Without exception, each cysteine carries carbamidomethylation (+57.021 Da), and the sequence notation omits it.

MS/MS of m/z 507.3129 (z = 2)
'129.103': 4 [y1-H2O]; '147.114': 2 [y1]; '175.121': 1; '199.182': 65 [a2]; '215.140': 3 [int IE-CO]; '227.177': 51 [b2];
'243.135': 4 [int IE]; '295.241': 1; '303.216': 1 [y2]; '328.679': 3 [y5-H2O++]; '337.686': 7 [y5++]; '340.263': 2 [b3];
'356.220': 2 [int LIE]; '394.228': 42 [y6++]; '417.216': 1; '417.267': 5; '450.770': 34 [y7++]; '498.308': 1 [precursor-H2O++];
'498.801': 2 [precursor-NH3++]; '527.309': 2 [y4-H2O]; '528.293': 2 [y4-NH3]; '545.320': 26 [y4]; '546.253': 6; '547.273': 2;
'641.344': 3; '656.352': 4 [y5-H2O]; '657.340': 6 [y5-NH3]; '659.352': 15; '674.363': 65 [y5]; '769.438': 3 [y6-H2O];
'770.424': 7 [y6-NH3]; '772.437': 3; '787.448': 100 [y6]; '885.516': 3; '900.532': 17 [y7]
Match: ILIEQNRK 99%
Elemental formula: C44H80N14O13
Explained intensity: 92%
Bond coverage: 6 of 7
Source protein: Procollagen-lysine,2-oxoglutarate 5-dioxygenase 2 (PLOD2, O00469)
Measured neutral mass: 1012.611 Da
Residues the ladder does not order: Q5-N6

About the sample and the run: Organism of origin: Homo sapiens. The sample was digested using trypsin. The peptide ions were fragmented by HCD.